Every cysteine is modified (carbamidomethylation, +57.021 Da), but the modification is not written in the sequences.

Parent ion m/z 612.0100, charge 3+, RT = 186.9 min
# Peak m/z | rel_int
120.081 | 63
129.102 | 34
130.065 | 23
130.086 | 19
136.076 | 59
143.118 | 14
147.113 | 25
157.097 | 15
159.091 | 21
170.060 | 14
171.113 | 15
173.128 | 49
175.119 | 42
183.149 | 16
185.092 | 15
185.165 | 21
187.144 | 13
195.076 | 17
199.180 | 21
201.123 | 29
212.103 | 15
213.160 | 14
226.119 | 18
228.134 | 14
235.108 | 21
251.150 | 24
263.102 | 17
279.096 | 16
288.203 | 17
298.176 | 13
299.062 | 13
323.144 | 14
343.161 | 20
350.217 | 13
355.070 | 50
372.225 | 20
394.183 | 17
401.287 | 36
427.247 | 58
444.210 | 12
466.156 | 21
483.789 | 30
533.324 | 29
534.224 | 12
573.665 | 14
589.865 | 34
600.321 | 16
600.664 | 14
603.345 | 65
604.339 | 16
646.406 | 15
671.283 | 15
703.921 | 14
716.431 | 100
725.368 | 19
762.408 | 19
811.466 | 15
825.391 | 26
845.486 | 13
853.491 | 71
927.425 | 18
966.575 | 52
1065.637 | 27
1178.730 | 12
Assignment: NPTNDLLVLHLSDLIR with an M+1 precursor
Assignment confidence: good
Molecular formula: C81H137N23O25
Calculated monoisotopic mass: 1832.0156 Da
Share of listed intensity explained: 52%
Source protein: HEAT repeat-containing protein 5B (HEATR5B, Q9P2D3)
Residues: 1282-1297
Neutral mass: 1833.008 Da (M+1 peak)
Residues whose order the peaks leave open: T3-N4, S12-D13
Fragment annotation: {"175.12": "y1", "288.20": "y2", "401.29": "y3", "603.35": "y5", "716.43": "y6", "853.49": "y7", "427.25": "y7 2+", "966.58": "y8", "483.79": "y8 2+", "1065.64": "y9", "533.32": "y9 2+", "1178.73": "y10", "589.87": "y10 2+", "646.41": "y11 2+", "703.92": "y12 2+", "811.47": "y14 2+", "573.67": "y15 3+", "212.10": "b2", "195.08": "b2-NH3", "173.13": "internal LS-CO", "185.17": "internal LV-CO", "201.12": "internal LS", "213.16": "internal LV", "251.15": "internal LH", "343.16": "internal NDL", "350.22": "internal VLH", "444.21": "internal TNDL"}

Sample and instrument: Species: Homo sapiens. Experimental condition: run type: fraction series; strain: HEK293; material: cells; dose: 250 µg peptide; fraction: 04. Peptides were produced with trypsin as the protease. The fragmentation method was HCD.